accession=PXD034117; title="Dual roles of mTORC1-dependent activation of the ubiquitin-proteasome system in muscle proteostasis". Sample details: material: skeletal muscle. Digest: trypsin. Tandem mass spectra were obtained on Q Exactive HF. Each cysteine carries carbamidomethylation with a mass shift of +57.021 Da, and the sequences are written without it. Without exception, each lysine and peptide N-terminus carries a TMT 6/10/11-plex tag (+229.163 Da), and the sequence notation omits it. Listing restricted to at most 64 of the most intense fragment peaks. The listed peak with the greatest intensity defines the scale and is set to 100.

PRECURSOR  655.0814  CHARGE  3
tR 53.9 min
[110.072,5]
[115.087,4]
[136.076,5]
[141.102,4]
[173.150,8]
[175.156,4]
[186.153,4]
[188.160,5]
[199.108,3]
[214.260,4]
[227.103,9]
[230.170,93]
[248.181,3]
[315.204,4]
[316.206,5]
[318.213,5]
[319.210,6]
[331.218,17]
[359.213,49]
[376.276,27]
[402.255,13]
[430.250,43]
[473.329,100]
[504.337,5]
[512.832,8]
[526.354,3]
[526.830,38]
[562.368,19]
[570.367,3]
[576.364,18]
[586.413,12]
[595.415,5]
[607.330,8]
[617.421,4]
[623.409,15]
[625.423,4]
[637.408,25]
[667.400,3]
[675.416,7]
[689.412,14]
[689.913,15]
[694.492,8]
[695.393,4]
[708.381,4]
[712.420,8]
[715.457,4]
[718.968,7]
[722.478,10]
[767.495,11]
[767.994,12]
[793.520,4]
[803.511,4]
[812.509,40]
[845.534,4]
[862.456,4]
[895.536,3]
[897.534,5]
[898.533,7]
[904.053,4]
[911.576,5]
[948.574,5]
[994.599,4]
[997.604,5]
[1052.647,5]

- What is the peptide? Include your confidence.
  EAPPAKVPEIPK - confident

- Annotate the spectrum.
  y2 473.33
tag ion 230.17
b1 359.21
b2 430.25
y5 812.51
b6^2+ 526.83
y1 376.28
b7^2+ 576.36
a1 331.22
b9^2+ M+1 689.91
int. PPAK 623.41
b9^2+ 689.41
a2 402.26
y10^2+ M+1 767.99
y3 586.41
y10^2+ 767.50
int. PPAKV 722.48
int. PE 227.10
y9^2+ 718.97
b6 1052.65
y6 911.58
int. PAKV 625.42
b5 695.39
y4 715.46
int. PE-CO 199.11
a5 667.40
int. PAK 526.35
Likely co-fragmented peptide: VYDTPGPCPSVSVK (3+), giving b3 607.33, b4 708.38, y6 845.53, b6 862.46